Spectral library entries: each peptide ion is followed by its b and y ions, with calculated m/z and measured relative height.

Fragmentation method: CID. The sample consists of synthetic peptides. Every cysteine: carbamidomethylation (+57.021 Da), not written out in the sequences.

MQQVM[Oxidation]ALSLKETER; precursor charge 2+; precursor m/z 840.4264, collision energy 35
> 260.106 76 [b2]
> 304.162 20 [y2]
> 388.165 232 [b3]
> 405.209 194 [y3]
> 487.233 137 [b4]
> 488.277 23 [y8++]
> 523.796 16 [y9++]
> 534.252 380 [y4]
> 597.313 37 [y10++]
> 634.269 49 [b5]
> 638.325 8 [b11++]
> 646.848 97 [y11++]
> 662.347 423 [y5]
> 705.306 93 [b6]
> 710.877 470 [y12++]
> 753.371 20 [b13++]
> 774.906 80 [y13++]
> 775.431 358 [y6]
> 818.390 182 [b7]
> 862.463 999 [y7]
> 905.422 52 [b8]
> 975.547 525 [y8]
> 1018.506 75 [b9]
> 1046.584 665 [y9]
> 1146.601 70 [b10]
> 1193.620 639 [y10]
> 1275.644 180 [b11]
> 1292.688 325 [y11]
> 1376.691 32 [b12]
> 1420.746 170 [y12]
> 1505.734 99 [b13]
> 1548.805 3 [y13]

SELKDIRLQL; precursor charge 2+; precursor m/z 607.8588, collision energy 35
> 217.082 141 [b2]
> 260.160 9 [y2]
> 287.148 9 [b5++]
> 330.166 60 [b3]
> 373.245 12 [y3]
> 379.232 5 [y6++]
> 421.740 11 [b7++]
> 443.279 176 [y7++]
> 458.261 75 [b4]
> 478.282 50 [b8++]
> 499.821 999 [y8++]
> 529.346 189 [y4]
> 542.311 238 [b9++]
> 564.343 43 [y9++]
> 573.288 246 [b5]
> 642.430 484 [y5]
> 686.372 36 [b6]
> 757.457 624 [y6]
> 842.473 57 [b7]
> 885.552 182 [y7]
> 955.557 56 [b8]
> 998.636 57 [y8]
> 1083.616 7 [b9]

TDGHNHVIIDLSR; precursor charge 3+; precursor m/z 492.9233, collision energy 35
> 175.119 118 [y1]
> 188.121 3 [y3++]
> 206.085 4 [b4++]
> 217.082 80 [b2]
> 262.151 95 [y2]
> 263.106 16 [b5++]
> 274.103 39 [b3]
> 302.177 41 [y5++]
> 331.636 183 [b6++]
> 358.719 162 [y6++]
> 375.235 330 [y3]
> 381.170 999 [b7++]
> 408.253 68 [y7++]
> 411.162 48 [b4]
> 437.712 909 [b8++]
> 476.782 237 [y8++]
> 490.262 12 [y4]
> 525.205 56 [b5]
> 533.804 86 [y9++]
> 551.767 163 [b10++]
> 602.333 113 [y10++]
> 603.346 946 [y5]
> 608.309 85 [b11++]
> 630.844 484 [y11++]
> 662.264 293 [b6]
> 688.357 163 [y12++]
> 716.430 913 [y6]
> 761.333 140 [b7]
> 815.499 45 [y7]
> 874.417 59 [b8]
> 952.557 2 [y8]
> 987.501 4 [b9]
> 1066.600 8 [y9]

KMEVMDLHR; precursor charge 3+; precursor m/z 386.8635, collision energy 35
> 156.593 62 [y2++]
> 175.119 83 [y1]
> 213.135 999 [y3++]
> 260.143 14 [b2]
> 270.648 50 [y4++]
> 310.151 4 [b5++]
> 312.178 192 [y2]
> 336.168 36 [y5++]
> 367.664 18 [b6++]
> 385.703 2 [y6++]
> 424.206 3 [b7++]
> 425.262 77 [y3]
> 450.224 65 [y7++]
> 488.254 91 [b4]
> 492.736 32 [b8++]
> 515.744 325 [y8++]
> 540.289 161 [y4]
> 619.294 20 [b5]
> 671.329 30 [y5]
> 734.321 126 [b6]
> 770.398 24 [y6]
> 847.405 6 [b7]
> 899.440 5 [y7]

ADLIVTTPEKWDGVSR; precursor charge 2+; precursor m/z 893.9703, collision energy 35
> 262.151 12 [y2]
> 300.155 69 [b3]
> 361.219 11 [y3]
> 413.239 64 [b4]
> 418.241 262 [y4]
> 512.308 100 [b5]
> 533.268 64 [y5]
> 537.272 102 [y9++]
> 587.796 51 [y10++]
> 613.356 41 [b6]
> 627.840 14 [b11++]
> 638.320 98 [y11++]
> 685.354 26 [b12++]
> 687.854 140 [y12++]
> 713.864 259 [b13++]
> 714.403 158 [b7]
> 719.347 132 [y6]
> 763.398 63 [b14++]
> 800.938 568 [y14++]
> 811.456 20 [b8]
> 847.442 144 [y7]
> 858.452 127 [y15++]
> 940.499 11 [b9]
> 976.485 29 [y8]
> 1068.594 21 [b10]
> 1073.537 999 [y9]
> 1174.585 247 [y10]
> 1254.673 30 [b11]
> 1275.633 472 [y11]
> 1369.700 247 [b12]
> 1374.701 278 [y12]
> 1426.721 21 [b13]
> 1487.785 33 [y13]
> 1525.790 13 [b14]
> 1612.822 25 [b15]

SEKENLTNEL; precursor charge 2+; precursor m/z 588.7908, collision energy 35
> 217.082 63 [b2]
> 261.145 77 [y2]
> 294.635 10 [b5++]
> 345.177 172 [b3]
> 351.177 3 [b6++]
> 375.187 155 [y3]
> 401.701 6 [b7++]
> 474.219 101 [b4]
> 476.235 481 [y4]
> 480.753 7 [y8++]
> 523.243 999 [b9++]
> 545.275 11 [y9++]
> 588.262 5 [b5]
> 589.319 4 [y5]
> 701.346 672 [b6]
> 703.362 61 [y6]
> 802.394 336 [b7]
> 832.405 87 [y7]
> 916.437 195 [b8]
> 960.500 228 [y8]
> 1045.480 102 [b9]
> 1089.542 1 [y9]

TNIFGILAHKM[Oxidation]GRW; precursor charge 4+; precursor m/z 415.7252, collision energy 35
> 181.103 11 [y2++]
> 205.097 38 [y1]
> 216.098 128 [b2]
> 231.788 3 [y5+++]
> 277.475 8 [y6+++]
> 283.131 8 [y4++]
> 301.154 45 [y7+++]
> 329.182 36 [b3]
> 338.848 208 [y8+++]
> 347.179 47 [y5++]
> 361.198 4 [y2]
> 365.882 5 [b10+++]
> 376.543 47 [y9+++]
> 395.550 348 [y10+++]
> 418.220 1 [y3]
> 433.901 9 [b12+++]
> 444.573 478 [y11+++]
> 451.227 258 [y7++]
> 476.250 21 [b4]
> 482.268 999 [y12+++]
> 484.272 11 [b9++]
> 485.934 19 [b13+++]
> 507.769 390 [y8++]
> 520.282 3 [y13+++]
> 533.272 55 [b5]
> 548.319 3 [b10++]
> 564.311 48 [y9++]
> 565.255 59 [y4]
> 592.821 396 [y10++]
> 621.837 2 [b11++]
> 646.356 35 [b6]
> 666.356 193 [y11++]
> 693.350 19 [y5]
> 722.898 1 [y12++]
> 728.398 11 [b13++]
> 759.440 4 [b7]
> 830.409 1 [y6]
> 830.477 1 [b8]

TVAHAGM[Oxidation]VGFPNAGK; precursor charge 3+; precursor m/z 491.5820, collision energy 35
> 147.113 23 [y1]
> 195.111 3 [y4++]
> 201.123 112 [b2]
> 204.134 17 [y2]
> 205.113 25 [b4++]
> 240.632 5 [b5++]
> 243.637 140 [y5++]
> 269.143 4 [b6++]
> 272.160 3 [b3]
> 275.171 98 [y3]
> 317.171 95 [y6++]
> 342.660 129 [b7++]
> 345.682 49 [y7++]
> 389.214 134 [y4]
> 392.195 357 [b8++]
> 395.216 74 [y8++]
> 409.219 30 [b4]
> 420.705 564 [b9++]
> 468.734 241 [y9++]
> 480.257 360 [b5]
> 486.267 526 [y5]
> 497.245 3 [y10++]
> 532.763 22 [y11++]
> 537.278 26 [b6]
> 542.766 12 [b11++]
> 599.787 9 [b12++]
> 601.293 20 [y12++]
> 633.336 512 [y6]
> 636.811 999 [y13++]
> 663.817 29 [b14++]
> 684.313 192 [b7]
> 686.346 55 [y14++]
> 690.357 630 [y7]
> 783.382 70 [b8]
> 789.425 86 [y8]
> 840.403 230 [b9]
> 936.461 1 [y9]
> 987.472 57 [b10]
> 993.482 1 [y10]
> 1064.519 6 [y11]
> 1198.567 1 [b12]

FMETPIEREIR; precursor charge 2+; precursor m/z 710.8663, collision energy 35
> 279.116 37 [b2]
> 288.203 133 [y2]
> 351.698 12 [y5++]
> 408.159 30 [b3]
> 408.240 30 [y6++]
> 417.246 72 [y3]
> 456.767 88 [y7++]
> 507.291 499 [y8++]
> 509.206 49 [b4]
> 567.268 36 [b9++]
> 573.347 132 [y4]
> 606.259 60 [b5]
> 637.332 115 [y10++]
> 702.389 999 [y5]
> 719.343 17 [b6]
> 815.473 18 [y6]
> 848.386 45 [b7]
> 912.526 58 [y7]
> 1004.487 7 [b8]
> 1013.574 26 [y8]
> 1133.530 191 [b9]
> 1142.616 25 [y9]
> 1246.614 182 [b10]
> 1273.657 44 [y10]

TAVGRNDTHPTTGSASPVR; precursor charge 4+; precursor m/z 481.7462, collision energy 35
> 173.092 111 [b2]
> 175.119 32 [y1]
> 186.124 236 [y3++]
> 229.640 177 [y4++]
> 243.145 21 [b5++]
> 265.158 48 [y5++]
> 272.160 46 [b3]
> 274.187 73 [y2]
> 300.167 65 [b6++]
> 308.674 16 [y6++]
> 318.158 2 [b9+++]
> 329.182 9 [b4]
> 337.185 8 [y7++]
> 357.680 17 [b7++]
> 370.528 12 [y11+++]
> 371.240 998 [y3]
> 384.191 35 [b11+++]
> 404.211 16 [y12+++]
> 417.874 157 [b12+++]
> 436.881 24 [b13+++]
> 438.233 79 [y9++]
> 458.272 475 [y4]
> 465.892 182 [b14+++]
> 476.733 23 [b9++]
> 485.283 4 [b5]
> 489.571 84 [b15+++]
> 518.582 795 [b16+++]
> 525.260 15 [b10++]
> 529.309 100 [y5]
> 532.601 5 [y15+++]
> 550.933 13 [b17+++]
> 551.608 77 [y16+++]
> 555.289 23 [y11++]
> 575.784 28 [b11++]
> 583.955 28 [b18+++]
> 584.631 731 [y17+++]
> 599.326 18 [b6]
> 605.812 21 [y12++]
> 608.310 70 [y18+++]
> 616.341 33 [y6]
> 626.307 50 [b12++]
> 654.818 111 [b13++]
> 663.326 10 [y13++]
> 673.363 77 [y7]
> 698.334 472 [b14++]
> 714.353 143 [b7]
> 720.347 11 [y14++]
> 733.853 999 [b15++]
> 774.410 10 [y8]
> 777.369 203 [b16++]
> 798.398 4 [y15++]
> 815.401 19 [b8]
> 875.429 2 [b18++]
> 875.458 2 [y9]
> 876.443 2 [y17++]
> 911.961 1 [y18++]
> 952.460 7 [b9]
> 972.511 1 [y10]

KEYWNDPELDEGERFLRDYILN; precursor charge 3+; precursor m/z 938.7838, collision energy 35
> 304.147 2 [b4++]
> 359.229 19 [y3]
> 361.169 7 [b5++]
> 397.214 14 [y6++]
> 421.208 60 [b3]
> 467.209 21 [b7++]
> 522.292 19 [y4]
> 527.290 45 [y8++]
> 588.272 18 [b9++]
> 605.341 71 [y9++]
> 607.287 52 [b4]
> 637.319 21 [y5]
> 698.373 118 [y11++]
> 710.307 57 [b11++]
> 721.330 49 [b5]
> 738.818 80 [b12++]
> 762.894 345 [y12++]
> 793.420 40 [y6]
> 803.339 154 [b13++]
> 820.407 92 [y13++]
> 836.357 228 [b6]
> 876.949 157 [y14++]
> 881.389 181 [b14++]
> 906.504 187 [y7]
> 941.471 12 [y15++]
> 989.997 999 [y16++]
> 1011.466 84 [b16++]
> 1047.510 179 [y17++]
> 1053.573 32 [y8]
> 1062.453 58 [b8]
> 1089.516 95 [b17++]
> 1104.532 324 [y18++]
> 1147.030 143 [b18++]
> 1175.537 48 [b9]
> 1197.572 199 [y19++]
> 1209.674 98 [y9]
> 1228.561 88 [b19++]
> 1279.103 406 [y20++]
> 1290.564 76 [b10]
> 1338.716 12 [y10]
> 1341.645 48 [b21++]
> 1343.625 326 [y21++]
> 1395.738 13 [y11]
> 1419.606 45 [b11]
> 1476.628 9 [b12]
> 1524.781 28 [y12]
> 1605.670 30 [b13]